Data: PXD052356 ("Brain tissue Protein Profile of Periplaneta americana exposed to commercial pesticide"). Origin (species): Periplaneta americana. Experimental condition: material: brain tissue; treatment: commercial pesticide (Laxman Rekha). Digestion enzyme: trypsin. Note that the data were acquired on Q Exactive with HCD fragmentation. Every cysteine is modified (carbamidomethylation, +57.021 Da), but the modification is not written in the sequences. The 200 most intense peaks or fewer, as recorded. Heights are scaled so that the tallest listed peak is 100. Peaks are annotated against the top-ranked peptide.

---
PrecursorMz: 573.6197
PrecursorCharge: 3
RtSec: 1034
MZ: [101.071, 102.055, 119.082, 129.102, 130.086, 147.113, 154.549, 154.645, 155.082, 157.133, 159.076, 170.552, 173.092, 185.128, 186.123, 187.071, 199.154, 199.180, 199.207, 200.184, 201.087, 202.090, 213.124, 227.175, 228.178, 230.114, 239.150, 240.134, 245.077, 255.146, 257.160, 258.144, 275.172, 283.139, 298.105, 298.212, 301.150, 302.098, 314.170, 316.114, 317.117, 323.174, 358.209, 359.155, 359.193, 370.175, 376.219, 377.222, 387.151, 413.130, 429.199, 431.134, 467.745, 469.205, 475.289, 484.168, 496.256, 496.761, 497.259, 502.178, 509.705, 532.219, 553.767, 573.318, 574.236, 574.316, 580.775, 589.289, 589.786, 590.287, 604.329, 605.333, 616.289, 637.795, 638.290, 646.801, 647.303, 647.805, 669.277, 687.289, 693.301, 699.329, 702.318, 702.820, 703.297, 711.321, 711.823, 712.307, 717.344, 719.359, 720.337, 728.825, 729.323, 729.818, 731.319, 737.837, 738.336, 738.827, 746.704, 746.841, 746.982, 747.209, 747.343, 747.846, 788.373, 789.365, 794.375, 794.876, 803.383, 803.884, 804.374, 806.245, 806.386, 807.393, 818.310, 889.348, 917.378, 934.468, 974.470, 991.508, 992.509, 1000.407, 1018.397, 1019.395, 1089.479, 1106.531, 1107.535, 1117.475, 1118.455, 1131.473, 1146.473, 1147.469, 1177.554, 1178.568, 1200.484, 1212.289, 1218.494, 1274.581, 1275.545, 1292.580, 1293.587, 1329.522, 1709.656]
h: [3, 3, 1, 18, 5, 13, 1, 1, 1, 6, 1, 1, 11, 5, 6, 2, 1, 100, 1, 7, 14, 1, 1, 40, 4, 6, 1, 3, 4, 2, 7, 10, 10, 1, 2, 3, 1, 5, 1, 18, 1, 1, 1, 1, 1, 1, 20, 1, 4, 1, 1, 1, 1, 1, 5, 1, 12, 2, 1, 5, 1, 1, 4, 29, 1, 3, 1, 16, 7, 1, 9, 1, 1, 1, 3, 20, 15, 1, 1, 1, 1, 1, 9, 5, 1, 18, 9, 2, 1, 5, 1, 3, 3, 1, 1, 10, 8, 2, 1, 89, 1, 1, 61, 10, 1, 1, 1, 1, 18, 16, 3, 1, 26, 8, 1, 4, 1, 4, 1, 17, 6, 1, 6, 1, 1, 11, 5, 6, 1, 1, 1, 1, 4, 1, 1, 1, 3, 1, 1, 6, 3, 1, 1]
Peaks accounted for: 147.113 (y1 +K) | 275.172 (y2 +Q) | 376.219 (y3 +T) | 475.289 (y4 +V) | 604.329 (y5 +E) | 719.359 (y6 +D) | 806.386 (y7 +S) | 467.745 (y8 2+ +K) | 991.508 (y9 +G) | 496.256 (y9 2+) | 1106.531 (y10 +D) | 553.767 (y10 2+) | 589.289 (y11 2+ +A) | 646.801 (y12 2+ +D) | 711.321 (y13 2+ +E) | 746.841 (y14 2+ +A) | 803.383 (y15 2+ +L) | 227.175 (b2 +LL) | 298.212 (b3 +A) | 129.102 (y1-H2O) | 130.086 (y1-NH3) | 257.160 (y2-H2O) | 258.144 (y2-NH3) | 358.209 (y3-H2O) | 359.193 (y3-NH3) | 788.373 (y7-H2O) | 789.365 (y7-NH3) | 974.470 (y9-NH3) | 580.775 (y11-NH3 2+) | 1274.581 (y12-H2O) | 637.795 (y12-H2O 2+) | 638.290 (y12-NH3 2+) | 737.837 (y14-H2O 2+) | 794.375 (y15-H2O 2+) | 199.180 (a2) | 157.133 (int LA-CO) | 159.076 (int DA-CO) | 173.092 (int AE-CO) | 185.128 (int LA) | 186.123 (int GK) | 187.071 (int DA) | 201.087 (int AE) | 230.114 (int TQ) | 245.077 (int ED) | 298.105 (int AED-H2O) | 301.150 (int DGK) | 302.098 (int DAD) | 314.170 (int LAE) | 316.114 (int AED) | 387.151 (int AEDA) | 429.199 (int LAED) | 101.071 (immonium Q) | 102.055 (immonium E) | 200.184 (a2 isotope) | 202.090 (int AE isotope) | 228.178 (b2 isotope) | 317.117 (int AED isotope) | 377.222 (y3 isotope) | 496.761 (y9 2+ isotope) | 497.259 (y9 2+ 2nd isotope) | 589.786 (y11 2+ isotope) | 590.287 (y11 2+ 2nd isotope) | 605.333 (y5 isotope) | 647.303 (y12 2+ isotope) | 647.805 (y12 2+ 2nd isotope) | 711.823 (y13 2+ isotope) | 738.336 (y14-H2O 2+ isotope) | 747.343 (y14 2+ isotope) | 747.846 (y14 2+ 2nd isotope) | 794.876 (y15-H2O 2+ isotope) | 803.884 (y15 2+ isotope) | 807.393 (y7 isotope) | 992.509 (y9 isotope) | 1107.535 (y10 isotope)
Possible peptides:
#1 LLAEDADGKSDEVTQK | confident, 99%
Modified residues: none
Precursor error: +0.1 ppm
Explained intensity: 83%
Bond coverage: 15 of 15
Measured neutral mass: 1717.837 Da
Residues whose order the peaks leave open: none